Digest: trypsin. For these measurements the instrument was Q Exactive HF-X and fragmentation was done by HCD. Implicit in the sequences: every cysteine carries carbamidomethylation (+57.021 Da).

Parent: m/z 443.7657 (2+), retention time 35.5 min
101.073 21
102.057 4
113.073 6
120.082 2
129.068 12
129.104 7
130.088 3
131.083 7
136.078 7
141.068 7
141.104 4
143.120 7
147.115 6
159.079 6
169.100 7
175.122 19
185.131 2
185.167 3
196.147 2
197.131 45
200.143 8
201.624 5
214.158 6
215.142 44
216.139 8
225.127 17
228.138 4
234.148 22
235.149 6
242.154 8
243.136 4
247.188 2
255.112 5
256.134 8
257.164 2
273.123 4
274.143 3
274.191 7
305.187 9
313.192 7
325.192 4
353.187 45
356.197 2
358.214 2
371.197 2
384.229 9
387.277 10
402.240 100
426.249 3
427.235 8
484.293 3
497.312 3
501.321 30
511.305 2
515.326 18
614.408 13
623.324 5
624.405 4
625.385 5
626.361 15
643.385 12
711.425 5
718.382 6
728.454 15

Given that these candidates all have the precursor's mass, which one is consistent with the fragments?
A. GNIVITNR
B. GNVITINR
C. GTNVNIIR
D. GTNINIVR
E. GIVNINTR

Answer: D
Series b and y, matched ions: 3 for A, 3 for B, 6 for C, 8 for D and 3 for E.

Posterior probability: 98%
Assigned peaks: 175.122 -> y1 | 274.191 -> y2 | 387.277 -> y3 | 501.321 -> y4 | 614.408 -> y5 | 728.454 -> y6 | 159.079 -> b2 | 273.123 -> b3 | 257.164 -> y2-17 | 484.293 -> y4-17 | 711.425 -> y6-17 | 141.068 -> b2-18 | 255.112 -> b3-18 | 131.083 -> a2
Probable co-eluting peptide: EIQIPASK [z=2] - 147.115 -> y1 | 234.148 -> y2 | 243.136 -> b2 | 305.187 -> y3 | 371.197 -> b3 | 402.240 -> y4 | 515.326 -> y5 | 643.385 -> y6